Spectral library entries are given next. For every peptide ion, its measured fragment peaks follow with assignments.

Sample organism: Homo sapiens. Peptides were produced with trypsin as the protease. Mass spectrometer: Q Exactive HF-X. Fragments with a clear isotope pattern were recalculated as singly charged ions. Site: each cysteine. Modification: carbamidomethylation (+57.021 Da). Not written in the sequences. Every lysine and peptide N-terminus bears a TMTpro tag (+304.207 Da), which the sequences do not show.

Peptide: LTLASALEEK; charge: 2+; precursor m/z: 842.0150
110.072 71
120.081 32
136.076 18
175.119 42
230.171 57
232.177 14
233.180 26
300.445 18
305.215 67 whole tag
323.225 58
348.257 36
376.252 23
388.289 18
390.304 25 a1
418.299 60 b1
451.321 86 y1
475.320 20
519.347 37 b2
538.352 16
562.353 20 y2-H2O
580.364 33 y2
632.432 26 b3
703.468 38 b4
709.407 25 y3
790.501 24 b5
822.491 18 y4
823.432 14
861.540 22 b6
903.547 14
934.484 35
974.623 19 b7
980.558 28 y6
1051.598 21 y7
1164.683 14 y8
1233.585 22
1265.729 18 y9
1346.673 14
1521.892 51
1526.904 100
1683.024 86 p
Confidence: 99%

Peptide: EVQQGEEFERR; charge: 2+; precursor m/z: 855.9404
112.087 4 immonium R-NH3
175.119 61 y1
230.170 5
305.214 4 whole tag
331.220 9 y2
406.263 5 a1
422.259 9
434.257 30 b1
505.331 5 a2
533.327 20 b2
607.328 5 y4
661.385 7 b3
681.397 4
682.400 6
789.444 4 b4
796.480 10
838.488 7
839.486 30
846.936 5 p-H2O 2+
975.509 5 b6
1104.552 5 b7
1277.624 7 y10
1375.624 10
1380.652 8 b9
1393.636 13
1397.652 16
1489.704 10
1493.718 13
1508.771 5 a10
1532.713 16
1536.757 13 b10
1537.741 4
1538.730 6
1549.737 12
1553.753 16
1554.774 24
1650.841 15
1668.854 6
1693.849 34
1710.876 100 p
Confidence: 99%

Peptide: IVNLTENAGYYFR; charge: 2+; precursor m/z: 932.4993
120.081 3 immonium F
136.076 10 immonium Y
158.093 4 y1-NH3
175.119 16 y1
230.171 7
283.145 3
305.161 6 y2-NH3
305.215 17 whole tag
322.188 3 y2
390.304 18 a1
418.299 31 b1
468.225 4 y3-NH3
517.368 10 b2
631.411 10 b3
705.336 5 y5
744.496 6 b4
776.374 7 y6
827.532 5 b5-H2O
845.544 3 b5
873.391 5 y7-NH3
890.417 18 y7
956.573 3 b6-H2O
974.586 3 b6
1019.459 5 y8
1120.508 10 y9
1159.667 7 b8
1233.593 8 y10
1330.610 5 y11-NH3
1347.636 15 y11
1446.704 26 y12
1559.786 5
1631.822 4
1634.835 5
1685.835 11
1689.848 17
1702.859 61
1707.874 100
1730.852 3
1734.863 6
1863.995 31 p
Confidence: 99%